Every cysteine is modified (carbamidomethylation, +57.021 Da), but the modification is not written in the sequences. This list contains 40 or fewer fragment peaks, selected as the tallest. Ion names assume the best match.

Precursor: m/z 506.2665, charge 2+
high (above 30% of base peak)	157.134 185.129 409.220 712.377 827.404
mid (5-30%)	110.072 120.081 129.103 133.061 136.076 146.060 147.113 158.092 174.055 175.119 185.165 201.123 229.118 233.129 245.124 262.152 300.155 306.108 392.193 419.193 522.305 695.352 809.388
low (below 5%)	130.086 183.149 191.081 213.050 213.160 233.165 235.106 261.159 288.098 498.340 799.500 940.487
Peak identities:
ion	m/z
y1 +R	175.12
y2 +S	262.15
y3 +F	409.22
y4 +I	522.31
y5 +W(+3.99)	712.38
y6 +D	827.40
y7 +L	940.49
b2 +AL	185.13
b3 +D	300.16
y1-17	158.09
y2-17	245.12
y3-17	392.19
y5-17	695.35
y6-18	809.39
a2	157.13
internal LD-28	201.12
internal LD	229.12
internal IF-28	233.17
internal FS	235.11
internal IF	261.16
internal DW(+3.99)	306.11
internal LDW(+3.99)	419.19
imm. F	120.08
Peptide: ALDW(+3.99)IFSR
Est. probability: 0.90
Modified residues: oxidation to kynurenine on W4
Molecular formula: C47H70N12O13
Theoretical neutral mass: 1010.5185 Da
Explained intensity: 83%
Backbone bonds with an ion: 7 of 7
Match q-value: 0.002

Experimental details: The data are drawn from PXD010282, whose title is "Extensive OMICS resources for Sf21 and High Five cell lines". The study covers Spodoptera frugiperda and Trichoplusia ni. Protein digestion was performed with trypsin. Note that fragments of known charge are reported as if singly charged.